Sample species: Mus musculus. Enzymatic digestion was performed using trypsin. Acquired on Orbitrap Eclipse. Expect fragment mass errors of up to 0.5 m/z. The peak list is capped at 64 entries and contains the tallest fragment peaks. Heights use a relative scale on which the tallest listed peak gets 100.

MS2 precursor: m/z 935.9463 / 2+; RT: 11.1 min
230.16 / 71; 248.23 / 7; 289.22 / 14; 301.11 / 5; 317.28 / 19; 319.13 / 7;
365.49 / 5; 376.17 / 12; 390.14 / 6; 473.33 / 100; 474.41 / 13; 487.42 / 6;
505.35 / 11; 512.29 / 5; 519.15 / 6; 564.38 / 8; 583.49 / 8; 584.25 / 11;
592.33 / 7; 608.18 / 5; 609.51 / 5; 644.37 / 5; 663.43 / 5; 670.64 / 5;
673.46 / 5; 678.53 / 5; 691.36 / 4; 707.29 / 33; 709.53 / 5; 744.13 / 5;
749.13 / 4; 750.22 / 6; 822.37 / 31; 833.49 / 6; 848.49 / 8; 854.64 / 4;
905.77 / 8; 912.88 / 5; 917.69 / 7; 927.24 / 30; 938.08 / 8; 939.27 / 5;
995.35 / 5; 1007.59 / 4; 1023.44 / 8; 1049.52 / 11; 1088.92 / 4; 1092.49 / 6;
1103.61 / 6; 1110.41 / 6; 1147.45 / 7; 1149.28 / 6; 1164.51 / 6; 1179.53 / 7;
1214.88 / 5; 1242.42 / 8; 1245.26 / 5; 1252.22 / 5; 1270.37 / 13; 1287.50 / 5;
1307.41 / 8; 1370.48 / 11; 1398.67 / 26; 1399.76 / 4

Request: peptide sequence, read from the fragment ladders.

The neutral mass of the precursor (m/z 935.9463, 2+) is 1869.878 Da.

The y series goes from the C-terminus, and its starting value is water plus a proton (19.018):
y1 376.17: +357.15 = K(+229.16)
y2 473.33: +97.16 = P
y 848.49: +375.16 = a gap that this step does not resolve
y 1049.52: +201.03 = possibly N + S
y 1164.51: +114.99 = D
The last y ion falls 706.38 short of MH+, which corresponds to a gap that this step does not resolve

Reading from the N-terminal end, the b series starts at a proton (1.007):
b1 317.28: +316.27 = S with the terminal +229.16
b3 505.35: +188.07 = possibly G + M, or S + T
b4 592.33: +86.98 = S
b5 707.29: +114.96 = D
b6 822.37: +115.08 = D
b8 1023.44: +201.07 = possibly N + S
b9 1110.41: +86.97 = S
b10 1270.37: +159.96 = C(+57.02)
b11 1398.67: +128.30 = Q
Remainder from the last b ion to MH+ minus water: 454.20 = possibly K(+229.16) + P

So far the sequence reads (tmt)-S<gap 188.07>SDD<gap 201.07>SC(cam)QPK(tmt), with masses in place of the unread parts.

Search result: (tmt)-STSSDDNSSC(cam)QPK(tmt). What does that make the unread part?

TS accounts for the 188.07 gap (calc. 188.080).
NS accounts for the 201.07 gap (calc. 201.075).
The peptide's calculated mass is 1869.878 Da.

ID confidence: 0.99
Interpreted peaks: a1+ 289.22 | b1+ 317.28 | y1+ 376.17 | y2+ 473.33 | y2+ 13C 474.41 | b3-H2O+ 487.42 | b3+ 505.35 | a4+ 564.38 | b4+ 592.33 | b5+ 707.29 | b6+ 822.37 | y5+ 848.49 | p-H2O++ 927.24 | b8+ 1023.44 | y7+ 1049.52 | b9-H2O+ 1092.49 | b9+ 1110.41 | y8-NH3+ 1147.45 | y8+ 1164.51 | b10+ 1270.37 | a11+ 1370.48 | b11+ 1398.67 | b11+ 13C 1399.76